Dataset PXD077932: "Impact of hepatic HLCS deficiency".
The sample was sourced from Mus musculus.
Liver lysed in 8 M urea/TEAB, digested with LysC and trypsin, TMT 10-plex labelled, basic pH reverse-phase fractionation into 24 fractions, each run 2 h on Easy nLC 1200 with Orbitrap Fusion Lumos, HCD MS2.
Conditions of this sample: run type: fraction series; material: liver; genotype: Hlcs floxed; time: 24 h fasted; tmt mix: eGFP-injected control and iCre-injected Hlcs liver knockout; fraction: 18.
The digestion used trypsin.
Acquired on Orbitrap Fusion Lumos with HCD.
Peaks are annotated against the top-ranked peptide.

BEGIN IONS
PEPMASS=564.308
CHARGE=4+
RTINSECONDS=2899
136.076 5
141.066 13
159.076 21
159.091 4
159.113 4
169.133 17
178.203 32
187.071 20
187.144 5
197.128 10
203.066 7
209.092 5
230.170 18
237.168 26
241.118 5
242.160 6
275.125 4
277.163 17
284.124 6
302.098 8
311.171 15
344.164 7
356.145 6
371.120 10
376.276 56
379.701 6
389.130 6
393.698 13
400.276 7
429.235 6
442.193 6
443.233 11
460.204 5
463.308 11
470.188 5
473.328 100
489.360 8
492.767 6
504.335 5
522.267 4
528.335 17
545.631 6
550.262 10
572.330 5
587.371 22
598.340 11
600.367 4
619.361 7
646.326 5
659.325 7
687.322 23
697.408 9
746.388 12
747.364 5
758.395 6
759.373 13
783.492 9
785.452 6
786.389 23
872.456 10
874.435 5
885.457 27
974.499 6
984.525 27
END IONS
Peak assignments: 376.276 y1 +K[+229.1629], 473.328 y2 +P, 237.168 y2^2+, 587.371 y3 +N, 783.492 y5 +PV, 187.071 b2 +GE, 302.098 b3 +D, 389.130 b4 +S, 371.120 b4-H2O, 470.188 b5-H2O, 159.076 a2, 311.171 internal PVN, 550.262 internal PDTVH, 687.322 internal PDTVHH, 230.170 intact tag
Peptide candidates:
1) GEDSVPDTVHHVVVPVNPK[+229.1629] | very likely, 90%
Calculated monoisotopic mass: 2253.1956 Da | Bond coverage: 7 of 18 | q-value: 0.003 | Species: Mus musculus | Residues whose order the peaks leave open: G1-E2, V5-V14, P15-V16